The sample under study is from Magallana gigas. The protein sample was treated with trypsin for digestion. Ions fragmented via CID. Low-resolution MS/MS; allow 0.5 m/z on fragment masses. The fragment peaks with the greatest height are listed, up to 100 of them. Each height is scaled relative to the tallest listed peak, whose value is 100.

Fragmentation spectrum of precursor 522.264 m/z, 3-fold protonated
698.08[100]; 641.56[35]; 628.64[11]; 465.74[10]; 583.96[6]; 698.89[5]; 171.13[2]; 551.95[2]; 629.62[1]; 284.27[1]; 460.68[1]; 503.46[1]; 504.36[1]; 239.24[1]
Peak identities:
583.96: y9^2+
641.56: y10^2+ +D
698.08: y11^2+ +L
465.74: y11^3+
171.13: b2 +GL
Assignment: GLLDMDFLDDVRR (very likely)
Molecular formula: C67H109N19O22S
Calculated monoisotopic mass: 1563.7715 Da
Share of listed intensity explained: 86%
Precursor neutral mass: 1563.770 Da
Order not shown by the fragments: G1-L2, M5-R13